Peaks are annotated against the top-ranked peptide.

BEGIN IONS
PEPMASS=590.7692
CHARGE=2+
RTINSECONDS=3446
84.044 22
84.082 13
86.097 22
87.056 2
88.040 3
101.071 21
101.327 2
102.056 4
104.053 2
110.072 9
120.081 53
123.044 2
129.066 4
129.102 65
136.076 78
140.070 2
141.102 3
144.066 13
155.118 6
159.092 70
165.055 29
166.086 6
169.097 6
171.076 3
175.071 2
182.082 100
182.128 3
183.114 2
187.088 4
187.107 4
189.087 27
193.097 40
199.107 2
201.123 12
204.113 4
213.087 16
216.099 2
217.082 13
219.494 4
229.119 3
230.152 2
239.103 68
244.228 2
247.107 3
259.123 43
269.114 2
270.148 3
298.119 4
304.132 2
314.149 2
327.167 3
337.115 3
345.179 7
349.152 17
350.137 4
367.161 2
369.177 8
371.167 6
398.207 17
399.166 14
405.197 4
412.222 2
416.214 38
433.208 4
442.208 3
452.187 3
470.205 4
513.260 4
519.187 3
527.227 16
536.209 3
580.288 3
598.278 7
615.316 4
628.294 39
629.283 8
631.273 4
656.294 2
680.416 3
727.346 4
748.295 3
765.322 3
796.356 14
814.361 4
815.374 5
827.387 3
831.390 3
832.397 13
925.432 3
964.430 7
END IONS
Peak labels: 182.082 y1 +Y, 239.103 y2 +G, 367.161 y3 +Q, 765.322 y6 +PDW, 217.082 b2 +DT, 345.179 b3 +K, 416.214 b4 +A, 628.294 b6 +PD, 349.152 y3-H2O, 350.137 y3-NH3, 536.209 y4-NH3, 748.295 y6-NH3, 327.167 b3-H2O, 398.207 b4-H2O, 796.356 b7-H2O, 88.040 a1, 189.087 a2, 141.102 int. AP-CO, 169.097 int. AP, 213.087 int. PD, 230.152 int. TK, 399.166 int. PDW, 412.222 int. KAPD, 470.205 int. APDW, 527.227 int. PDWQ, 84.044 imm(Q-NH3), 84.082 imm(K-NH3), 101.071 imm(Q), 136.076 imm(Y), 159.092 imm(W)
Sequences that fit: {"DTKAPDWQGY": "confident, 99%"}
Calculated mass: 1179.5197 Da
Precursor error: +3.6 ppm
Intensity explained: 57%
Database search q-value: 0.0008
Source protein: Multidrug resistance-associated protein 1 (ABCC1, P33527)
Location: 355-364
Species: Homo sapiens
Residues whose order the peaks leave open: D1-T2, P5-D6

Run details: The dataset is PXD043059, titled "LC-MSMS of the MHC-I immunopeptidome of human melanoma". Derived from Homo sapiens. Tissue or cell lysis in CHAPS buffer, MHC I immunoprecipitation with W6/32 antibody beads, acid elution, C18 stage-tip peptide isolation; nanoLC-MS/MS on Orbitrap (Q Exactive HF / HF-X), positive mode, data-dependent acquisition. Sample conditions: extract: MHC class I immunoprecipitated peptides. Protease digestion: not performed.